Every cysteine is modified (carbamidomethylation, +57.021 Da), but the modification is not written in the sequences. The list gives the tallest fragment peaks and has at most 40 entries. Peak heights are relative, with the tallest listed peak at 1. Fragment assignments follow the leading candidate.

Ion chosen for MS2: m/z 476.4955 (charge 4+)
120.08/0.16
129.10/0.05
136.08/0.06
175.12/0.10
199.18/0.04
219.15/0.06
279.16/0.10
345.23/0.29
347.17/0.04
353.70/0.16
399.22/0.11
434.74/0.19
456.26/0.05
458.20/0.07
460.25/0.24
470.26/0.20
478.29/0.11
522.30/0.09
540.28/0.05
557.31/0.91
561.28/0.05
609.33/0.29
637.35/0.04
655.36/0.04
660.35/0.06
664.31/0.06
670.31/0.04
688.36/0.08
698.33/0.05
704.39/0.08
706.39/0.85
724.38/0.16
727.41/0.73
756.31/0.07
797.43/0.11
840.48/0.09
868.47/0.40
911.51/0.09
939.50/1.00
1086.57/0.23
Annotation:
| m/z | ion |
|---|---|
| 175.12 | y1 |
| 345.23 | y3 |
| 460.25 | y4 |
| 557.31 | y5 |
| 279.16 | y5(2+) |
| 655.36 | b5 |
| 797.43 | b7 |
| 399.22 | b7(2+) |
| 868.47 | b8 |
| 434.74 | b8(2+) |
| 939.50 | b9 |
| 470.26 | b9(2+) |
| 1086.57 | b10 |
| 540.28 | y5-NH3 |
| 637.35 | b5-H2O |
| 840.48 | a8 |
| 911.51 | a9 |
| 120.08 | F immonium |
Likeliest peptide: KLFHEAAAAFEMPDLGR (0.99)
Mods: none
Molecular formula: C86H131N23O24S
Precursor mass error: +3.7 ppm
Intensity explained: 57%
Bonds covered: 9 of 16
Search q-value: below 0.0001
Protein match: Nicotinate phosphoribosyltransferase (BN1205_039850, B6KP60)
Location: 378-394
Organism: Toxoplasma gondii

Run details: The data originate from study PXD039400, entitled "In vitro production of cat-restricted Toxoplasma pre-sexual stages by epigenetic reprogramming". Organisms in this study: Homo sapiens and Toxoplasma gondii RH. Sample details: strain: RH AP2XII-1 mAID / AP2XI-2 mAID; material: infected human foreskin fibroblast cells; genotype: AP2XII-1 and AP2XI-2 conditional double knockdown (auxin-inducible degron); treatment: indole-3-acetic acid (AP2 depletion); time: 48 h; medium: DMEM with 10% fetal bovine serum. The protease used was trypsin. Spectra were acquired on Q Exactive HF.